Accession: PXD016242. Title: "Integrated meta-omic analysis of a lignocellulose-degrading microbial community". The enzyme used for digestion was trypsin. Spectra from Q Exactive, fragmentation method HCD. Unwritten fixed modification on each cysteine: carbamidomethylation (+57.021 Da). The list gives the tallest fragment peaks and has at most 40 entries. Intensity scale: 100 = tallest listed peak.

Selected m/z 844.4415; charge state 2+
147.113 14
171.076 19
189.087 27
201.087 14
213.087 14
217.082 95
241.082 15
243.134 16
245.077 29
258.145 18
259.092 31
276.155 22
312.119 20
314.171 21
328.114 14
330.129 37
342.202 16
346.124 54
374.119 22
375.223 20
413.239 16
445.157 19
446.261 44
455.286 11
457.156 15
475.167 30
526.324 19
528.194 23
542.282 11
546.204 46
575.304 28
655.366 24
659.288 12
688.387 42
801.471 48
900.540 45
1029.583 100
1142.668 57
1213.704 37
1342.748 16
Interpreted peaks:
y1 147.113
a2 189.087
internal EA 201.087
b2 217.082
internal EE-H2O 241.082
internal IQ(deam) 243.134
internal DE 245.077
y2-H2O 258.145
internal EE 259.092
y2 276.155
internal EEA-H2O 312.119
internal EAI 314.171
b3-H2O 328.114
internal EEA 330.129
internal IQ(deam)V 342.202
b3 346.124
internal DEE 374.119
y3 375.223
internal AIQ(deam)V 413.239
internal DEEA 445.157
y4 446.261
internal IQ(deam)VI 455.286
b4-H2O 457.156
b4 475.167
b5-H2O 528.194
b5 546.204
y5 575.304
b6 659.288
y6 688.387
y7 801.471
y8 900.540
y9 1029.583
y10 1142.668
y11 1213.704
y12 1342.748
Hits:
1) TDEEAIQ(deam)VILEAVEK (0.99)
Mods: deamidation on Q7
Precursor error: +7.2 ppm
Protein's organism: Acetivibrio thermocellus
Precursor neutral mass: 1686.868 Da